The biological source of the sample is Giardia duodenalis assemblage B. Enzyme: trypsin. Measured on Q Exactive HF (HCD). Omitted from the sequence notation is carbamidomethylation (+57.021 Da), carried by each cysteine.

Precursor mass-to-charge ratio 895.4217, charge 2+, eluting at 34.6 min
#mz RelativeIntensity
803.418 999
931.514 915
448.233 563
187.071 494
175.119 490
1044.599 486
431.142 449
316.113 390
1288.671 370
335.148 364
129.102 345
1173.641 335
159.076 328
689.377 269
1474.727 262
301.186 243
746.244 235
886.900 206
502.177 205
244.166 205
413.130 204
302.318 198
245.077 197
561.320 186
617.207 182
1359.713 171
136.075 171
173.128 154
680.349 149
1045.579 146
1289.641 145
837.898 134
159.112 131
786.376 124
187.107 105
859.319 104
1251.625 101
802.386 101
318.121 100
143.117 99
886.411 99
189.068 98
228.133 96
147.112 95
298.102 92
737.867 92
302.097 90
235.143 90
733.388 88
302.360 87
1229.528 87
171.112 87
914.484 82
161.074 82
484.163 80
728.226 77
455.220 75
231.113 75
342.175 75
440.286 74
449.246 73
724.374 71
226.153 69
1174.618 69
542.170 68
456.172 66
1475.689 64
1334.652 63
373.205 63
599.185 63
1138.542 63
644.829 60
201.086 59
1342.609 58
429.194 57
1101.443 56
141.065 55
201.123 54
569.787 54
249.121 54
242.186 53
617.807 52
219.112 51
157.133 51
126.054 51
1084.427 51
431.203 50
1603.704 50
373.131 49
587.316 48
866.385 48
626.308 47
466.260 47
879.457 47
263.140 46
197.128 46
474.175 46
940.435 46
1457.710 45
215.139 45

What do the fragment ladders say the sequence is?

The neutral mass is 1788.829 Da for the 2+ precursor at m/z 895.4217.

The y ions, taken from the C-terminus, build up from water plus a proton (19.018):
y1 175.119: +156.101 = R
y2 335.148: +160.029 = C(+57.02)
y3 448.233: +113.085 = L/I
y4 561.320: +113.087 = L/I
y5 689.377: +128.057 = Q
y6 803.418: +114.041 = N
y7 931.514: +128.096 = K
y8 1044.599: +113.085 = L/I
y9 1173.641: +129.042 = E
y10 1288.671: +115.030 = D
y11 1359.713: +71.042 = A
y12 1474.727: +115.014 = D
MH+ - last y ion: 315.11 = a gap (could be E + W, in either order)

Series: b; read from: N-terminus; start: a proton (1.007):
b? 187.071: +186.064 = a gap (could be W, or A + D, or E + G, in either order)
b? 316.113: +129.042 = E
b? 431.142: +115.029 = D
b? 502.177: +71.035 = A
b? 617.207: +115.030 = D
b? 746.244: +129.037 = E
b? 859.319: +113.075 = L/I
b? 1229.528: +370.209 = a gap (residues unknown)
b? 1342.609: +113.081 = L/I
Step from the final b ion to the whole peptide (MH+ - H2O): 429.22 = a gap (residues unknown)

So far the sequence reads <gap 186.064>EDADELKNQLLCR, with masses in place of the unread parts. I and L are not distinguished.

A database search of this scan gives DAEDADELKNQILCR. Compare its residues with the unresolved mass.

DA weighs 186.064, for the gap of 186.064.
Its calculated mass is 1788.831 Da, and the precursor gives 1788.829.

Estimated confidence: 0.99
Interpreted peaks:
  159.08 a2
  175.12 y1
  187.07 b2
  201.09 internal AE
  242.19 internal LK
  245.08 internal ED
  298.10 b3-H2O
  302.10 internal DAD
  316.11 b3
  318.12 y2-NH3
  335.15 y2
  413.13 b4-H2O
  429.19 internal ADEL
  431.14 b4
  431.20 y3-NH3
  448.23 y3
  466.26 y7 2+
  484.16 b5-H2O
  502.18 b5
  561.32 y4
  587.32 y9 2+
  599.19 b6-H2O
  617.21 b6
  644.83 y10 2+
  680.35 y11 2+
  689.38 y5
  728.23 b7-H2O
  737.87 y12 2+
  746.24 b7
  802.39 y13 2+
  803.42 y6
  837.90 y14 2+
  859.32 b8
  886.41 prec-H2O 2+
  886.90 prec-NH3 2+
  914.48 y7-NH3
  931.51 y7
  1044.60 y8
  1084.43 b10-NH3
  1173.64 y9
  1229.53 b11
  1288.67 y10
  1342.61 b12
  1359.71 y11
  1457.71 y12-NH3
  1474.73 y12